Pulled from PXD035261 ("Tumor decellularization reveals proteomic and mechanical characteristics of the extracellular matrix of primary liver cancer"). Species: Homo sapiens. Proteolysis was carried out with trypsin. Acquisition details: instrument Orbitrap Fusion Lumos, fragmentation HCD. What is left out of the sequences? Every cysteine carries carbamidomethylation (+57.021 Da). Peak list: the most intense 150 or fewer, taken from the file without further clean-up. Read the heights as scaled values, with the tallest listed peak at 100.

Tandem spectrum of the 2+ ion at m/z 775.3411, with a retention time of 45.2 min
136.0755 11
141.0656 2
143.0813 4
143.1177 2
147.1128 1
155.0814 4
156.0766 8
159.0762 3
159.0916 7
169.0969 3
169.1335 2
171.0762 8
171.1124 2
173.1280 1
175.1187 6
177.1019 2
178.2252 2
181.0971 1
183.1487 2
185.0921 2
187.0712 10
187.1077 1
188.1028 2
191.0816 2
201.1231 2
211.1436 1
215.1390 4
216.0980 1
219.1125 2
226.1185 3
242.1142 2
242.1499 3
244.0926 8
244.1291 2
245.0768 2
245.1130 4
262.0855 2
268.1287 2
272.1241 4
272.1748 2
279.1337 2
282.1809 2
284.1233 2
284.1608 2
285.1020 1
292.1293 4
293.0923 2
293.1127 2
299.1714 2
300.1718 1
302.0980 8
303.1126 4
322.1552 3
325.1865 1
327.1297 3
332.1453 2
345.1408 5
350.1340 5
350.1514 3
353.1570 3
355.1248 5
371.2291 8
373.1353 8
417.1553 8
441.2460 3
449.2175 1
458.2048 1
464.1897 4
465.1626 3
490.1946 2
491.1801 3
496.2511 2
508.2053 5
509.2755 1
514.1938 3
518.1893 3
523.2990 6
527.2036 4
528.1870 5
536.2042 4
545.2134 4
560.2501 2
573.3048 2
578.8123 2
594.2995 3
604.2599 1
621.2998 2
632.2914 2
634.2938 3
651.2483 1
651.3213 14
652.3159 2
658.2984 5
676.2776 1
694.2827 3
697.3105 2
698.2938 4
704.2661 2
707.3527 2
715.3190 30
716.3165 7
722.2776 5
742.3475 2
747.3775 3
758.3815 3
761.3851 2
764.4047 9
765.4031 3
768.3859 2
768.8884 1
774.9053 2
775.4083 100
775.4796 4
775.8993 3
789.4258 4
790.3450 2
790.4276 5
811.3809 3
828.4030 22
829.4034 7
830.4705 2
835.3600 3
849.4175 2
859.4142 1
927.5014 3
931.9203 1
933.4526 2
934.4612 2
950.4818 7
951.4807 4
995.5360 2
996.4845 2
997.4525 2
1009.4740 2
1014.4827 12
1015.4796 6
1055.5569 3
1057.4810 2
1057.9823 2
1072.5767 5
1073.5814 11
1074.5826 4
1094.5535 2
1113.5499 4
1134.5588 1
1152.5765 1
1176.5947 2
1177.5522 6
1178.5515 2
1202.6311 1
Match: ADGEYWLGLQNM[Oxidation]H
Estimated probability: 99%
Elemental formula: C68H96N18O22S | Theoretical neutral mass: 1548.6667 Da | Explained intensity: 48% | Bonds covered: 11 of 12 | Protein's organism: Homo sapiens | Termini: one end was not made by the enzyme | Stretches of unproven order: A1-D2
Ion assignments:
mz,ion
136.0755,imm(Y)
143.1177,LG-CO internal
156.0766,y1+
159.0762,a2+
159.0916,imm(W)
171.1124,LG internal
187.0712,b2+
216.0980,a3+
242.1499,LQ internal
244.0926,b3+
262.0855,NM[Oxidation] internal
272.1748,WL-CO internal
285.1020,y2-H2O+
293.1127,EY internal
299.1714,GLQ internal
300.1718,WL internal
302.0980,DGE internal
303.1126,y2+
322.1552,YW-CO internal
345.1408,a4+
350.1340,GEY internal
350.1514,YW internal
353.1570,y3-CH4SO+
355.1248,b4-H2O+
373.1353,b4+
417.1553,y3+
465.1626,DGEY internal
508.2053,a5+
518.1893,b5-H2O+
527.2036,y4-H2O+
528.1870,y4-NH3+
536.2042,b5+
545.2134,y4+
594.2995,y5-CH4SO+
651.3213,y6-CH4SO+
658.2984,y5+
694.2827,a6+
698.2938,y6-NH3+
704.2661,b6-H2O+
715.3190,y6+
716.3165,y6+ M+1
722.2776,b6+
764.4047,y7-CH4SO+
765.4031,y7-CH4SO+ M+1
811.3809,y7-NH3+
828.4030,y7+
829.4034,y7+ M+1
835.3600,b7+
950.4818,y8-CH4SO+
951.4807,y8-CH4SO+ M+1
997.4525,y8-NH3+
1014.4827,y8+
1015.4796,y8+ M+1
1113.5499,y9-CH4SO+
1177.5522,y9+
1178.5515,y9+ M+1